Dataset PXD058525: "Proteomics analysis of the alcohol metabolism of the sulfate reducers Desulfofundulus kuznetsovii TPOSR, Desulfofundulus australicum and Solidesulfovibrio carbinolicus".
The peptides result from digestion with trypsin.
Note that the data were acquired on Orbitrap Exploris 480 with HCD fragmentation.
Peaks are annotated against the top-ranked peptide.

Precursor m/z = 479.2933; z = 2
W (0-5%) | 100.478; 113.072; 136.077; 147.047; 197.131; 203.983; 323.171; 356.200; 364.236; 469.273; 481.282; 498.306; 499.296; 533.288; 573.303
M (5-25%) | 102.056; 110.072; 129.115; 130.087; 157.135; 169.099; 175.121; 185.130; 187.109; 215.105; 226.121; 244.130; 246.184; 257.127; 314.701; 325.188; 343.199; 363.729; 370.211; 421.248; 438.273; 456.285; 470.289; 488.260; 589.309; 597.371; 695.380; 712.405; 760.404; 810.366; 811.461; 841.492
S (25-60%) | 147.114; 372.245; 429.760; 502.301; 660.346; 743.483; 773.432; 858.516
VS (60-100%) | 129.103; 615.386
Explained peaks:
- 129.10: y1-H2O
- 615.39: y6
- 502.30: y5
- 429.76: y8^2
- 372.25: y7^2
- 147.11: y1
- 743.48: y7
- 858.52: y8
- 244.13: internal-DK
- 157.14: internal-LA-CO
- 712.41: b7
- 130.09: y1-NH3
- 185.13: internal-LA
- 363.73: y7-NH3^2
- 187.11: a2
- 215.11: b2
- 470.29: p-H2O^2
- 456.29: b4
- 257.13: internal-ANA
- 370.21: internal-LANA
- 438.27: b4-H2O
- 695.38: b7-NH3
- 343.20: b3
- 246.18: y2
- 325.19: b3-H2O
- 421.25: y8-NH3^2
- 841.49: y8-NH3
Proposed peptide: VDKLANAVK 99%
Formula: C42H76N12O13 | Share of listed intensity explained: 73% | Observed mass: 956.572 Da | Termini: one end was not made by the enzyme